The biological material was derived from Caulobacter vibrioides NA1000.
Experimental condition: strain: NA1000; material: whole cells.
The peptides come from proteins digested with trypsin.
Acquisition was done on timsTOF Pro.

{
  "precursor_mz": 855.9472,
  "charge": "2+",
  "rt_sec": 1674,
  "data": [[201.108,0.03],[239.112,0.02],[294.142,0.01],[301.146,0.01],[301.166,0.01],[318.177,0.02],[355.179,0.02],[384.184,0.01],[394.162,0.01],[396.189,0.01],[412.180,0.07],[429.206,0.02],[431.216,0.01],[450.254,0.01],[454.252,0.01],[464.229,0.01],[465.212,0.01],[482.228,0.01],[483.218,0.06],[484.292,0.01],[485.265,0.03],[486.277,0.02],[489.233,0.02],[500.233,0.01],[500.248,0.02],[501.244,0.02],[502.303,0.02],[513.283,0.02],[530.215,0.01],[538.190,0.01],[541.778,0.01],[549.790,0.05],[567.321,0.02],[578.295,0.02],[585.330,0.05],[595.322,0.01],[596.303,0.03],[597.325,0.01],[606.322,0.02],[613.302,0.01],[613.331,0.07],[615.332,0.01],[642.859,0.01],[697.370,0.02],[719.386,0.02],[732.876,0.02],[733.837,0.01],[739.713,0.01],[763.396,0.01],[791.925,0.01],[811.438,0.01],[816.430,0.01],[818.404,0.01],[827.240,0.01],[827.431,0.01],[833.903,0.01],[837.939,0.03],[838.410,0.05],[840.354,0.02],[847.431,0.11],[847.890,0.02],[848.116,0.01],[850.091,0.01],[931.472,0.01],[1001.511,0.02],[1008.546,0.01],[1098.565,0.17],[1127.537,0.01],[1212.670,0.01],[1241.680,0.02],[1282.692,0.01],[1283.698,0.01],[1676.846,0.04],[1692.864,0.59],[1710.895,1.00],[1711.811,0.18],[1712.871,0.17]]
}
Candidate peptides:
* QTAQALPTHEQFIAR - 99%
Modified residues: none | Formula: C75H119N23O23 | Calculated mass: 1709.8849 Da | Error: -3.0 ppm | Bond coverage: 8 of 14 | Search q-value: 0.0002 | From protein: Tryptophan halogenase (CCNA_02898, A0A0H3CA91) | Position in protein: 481-495 | Measured neutral mass: 1709.880 Da
Annotation: b3 (301.15); b4-17 (412.18); b4 (429.21); b5-18 (482.23); b5-17 (483.22); b5 (500.25); y9^2 (549.79); a6 (585.33); b6-18 (595.32); b6-17 (596.30); y10-18^2 (597.33); y10^2 (606.32); b6 (613.33); y12-17^2 (697.37); y13-17^2 (732.88); y6 (763.40); y14^2 (791.93); b8 (811.44); precursor-17^2 (847.43); b9-17 (931.47); y8 (1001.51); y9 (1098.57); y11 (1282.69); y11+i (1283.70); precursor (1710.90)